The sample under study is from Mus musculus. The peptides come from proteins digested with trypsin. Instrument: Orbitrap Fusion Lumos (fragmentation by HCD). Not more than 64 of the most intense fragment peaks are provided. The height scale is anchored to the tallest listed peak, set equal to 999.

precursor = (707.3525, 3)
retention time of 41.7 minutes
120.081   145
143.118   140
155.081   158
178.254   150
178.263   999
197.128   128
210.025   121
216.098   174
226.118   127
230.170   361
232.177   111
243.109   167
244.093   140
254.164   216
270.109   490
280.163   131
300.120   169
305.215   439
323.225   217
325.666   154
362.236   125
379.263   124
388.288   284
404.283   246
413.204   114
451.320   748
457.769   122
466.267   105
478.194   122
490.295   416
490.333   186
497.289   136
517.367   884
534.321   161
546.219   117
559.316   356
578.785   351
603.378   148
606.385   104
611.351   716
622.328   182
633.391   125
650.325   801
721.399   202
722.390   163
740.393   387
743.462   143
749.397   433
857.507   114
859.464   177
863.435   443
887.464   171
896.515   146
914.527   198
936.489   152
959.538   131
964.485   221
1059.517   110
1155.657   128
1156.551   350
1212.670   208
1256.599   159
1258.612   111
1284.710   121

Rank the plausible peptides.
(+304.21)-GQC(+57.02)VNTPGDFEC(+57.02)K(+304.21)
Certainty: high, 99%
Other possibilities: none

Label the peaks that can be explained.
120.081 -> imm(F); 270.109 -> int PGD; 305.215 -> whole tag; 362.236 -> b1; 451.320 -> y1; 490.295 -> b2; 546.219 -> int PGDFE; 578.785 -> y7 2+; 611.351 -> y2; 622.328 -> a3; 650.325 -> b3; 721.399 -> a4; 722.390 -> y3-H2O; 740.393 -> y3; 749.397 -> b4; 863.435 -> b5; 887.464 -> y4; 936.489 -> a6; 964.485 -> b6; 1059.517 -> y6

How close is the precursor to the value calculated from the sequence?
Calculated m/z 707.3514 implies an error of +1.6 ppm.

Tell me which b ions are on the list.
b1, b2, b3, b4, b5 and b6.

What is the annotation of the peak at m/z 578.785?
m/z 578.785 = y7 2+; the last 7 residues (PGDFECK), charge 2+.

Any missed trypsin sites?
Missed sites: 0.